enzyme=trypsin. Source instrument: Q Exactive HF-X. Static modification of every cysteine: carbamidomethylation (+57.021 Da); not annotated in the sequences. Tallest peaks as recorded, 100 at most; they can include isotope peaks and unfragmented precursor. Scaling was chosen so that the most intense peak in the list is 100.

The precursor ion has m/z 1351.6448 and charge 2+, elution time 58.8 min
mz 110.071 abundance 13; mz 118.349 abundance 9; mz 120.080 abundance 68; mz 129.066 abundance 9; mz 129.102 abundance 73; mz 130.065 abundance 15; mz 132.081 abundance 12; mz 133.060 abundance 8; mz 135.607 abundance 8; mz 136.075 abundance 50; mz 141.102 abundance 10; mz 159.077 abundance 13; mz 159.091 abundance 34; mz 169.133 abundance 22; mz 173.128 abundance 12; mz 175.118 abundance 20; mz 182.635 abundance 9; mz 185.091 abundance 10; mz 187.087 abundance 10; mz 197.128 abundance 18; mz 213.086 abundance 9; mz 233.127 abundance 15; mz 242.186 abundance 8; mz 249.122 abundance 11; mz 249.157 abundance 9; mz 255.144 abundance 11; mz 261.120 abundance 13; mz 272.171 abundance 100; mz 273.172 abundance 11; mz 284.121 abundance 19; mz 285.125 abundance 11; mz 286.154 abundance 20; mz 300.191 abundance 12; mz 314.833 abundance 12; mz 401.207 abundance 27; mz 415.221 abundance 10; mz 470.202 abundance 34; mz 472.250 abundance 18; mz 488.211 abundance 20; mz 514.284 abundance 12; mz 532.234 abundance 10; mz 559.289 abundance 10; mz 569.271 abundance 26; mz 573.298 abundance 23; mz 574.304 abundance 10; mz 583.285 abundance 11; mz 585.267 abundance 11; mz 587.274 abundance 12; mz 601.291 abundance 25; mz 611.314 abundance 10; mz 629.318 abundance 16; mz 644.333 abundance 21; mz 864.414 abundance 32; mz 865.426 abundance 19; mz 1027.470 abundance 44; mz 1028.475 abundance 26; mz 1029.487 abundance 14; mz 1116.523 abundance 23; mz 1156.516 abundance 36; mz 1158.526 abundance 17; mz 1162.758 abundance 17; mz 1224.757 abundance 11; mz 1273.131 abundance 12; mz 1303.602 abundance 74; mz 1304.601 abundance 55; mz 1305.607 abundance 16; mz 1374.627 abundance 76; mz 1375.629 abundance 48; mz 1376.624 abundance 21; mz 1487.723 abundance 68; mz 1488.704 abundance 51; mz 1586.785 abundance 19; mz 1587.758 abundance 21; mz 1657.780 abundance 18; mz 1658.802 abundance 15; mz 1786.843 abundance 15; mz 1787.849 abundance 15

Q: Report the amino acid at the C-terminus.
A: It is arginine (R).

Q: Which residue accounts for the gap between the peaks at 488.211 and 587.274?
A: The gap equals 99.063 and corresponds to valine (V), which has a residue mass of 99.068.

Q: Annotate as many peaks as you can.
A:
| m/z | ion |
|---|---|
| 272.171 | y2 |
| 1374.627 | y12 |
| 1303.602 | y11 |
| 120.080 | imm(F) |
| 1487.723 | y13 |
| 1304.601 | y11 M+1 |
| 136.075 | imm(Y) |
| 1375.629 | y12 M+1 |
| 1027.470 | y9 |
| 1156.516 | y10 |
| 159.091 | imm(W) |
| 470.202 | b4-H2O |
| 864.414 | y8 |
| 401.207 | y3 |
| 569.271 | b5-H2O |
| 1028.475 | y9 M+1 |
| 573.298 | y5 |
| 1116.523 | b10 |
| 644.333 | y6 |
| 1376.624 | y12 M+2 |
| 286.154 | b2 |
| 175.118 | y1 |
| 488.211 | b4 |
| 1586.785 | y14 |
| 472.250 | y4 |
| 1657.780 | b15-H2O |
| 1305.607 | y11 M+2 |
| 1786.843 | y16 |
| 1787.849 | y16 M+1 |
| 1029.487 | y9 M+2 |
| 587.274 | b5 |
| 300.191 | internal SVL |
| 255.144 | y2-NH3 |
| 273.172 | y2 M+1 |
| 559.289 | a5 |
| 574.304 | y5 M+1 |

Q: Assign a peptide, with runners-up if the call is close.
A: VWDSVLSEEAVLAFEYGYATAEPR
Reliability: 90%
Other possibilities: none close

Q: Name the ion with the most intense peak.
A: The peak at m/z 272.171 is assigned to y2, which represents the last 2 residues (PR), charge 1+.

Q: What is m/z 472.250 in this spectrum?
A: m/z 472.250 is labelled y4, which refers to the last 4 residues (AEPR), charge 1+.

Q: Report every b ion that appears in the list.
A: b2, b4, b5 and b10.

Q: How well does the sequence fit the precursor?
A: By calculation the m/z is 1351.6529, which means an error of -6.0 ppm.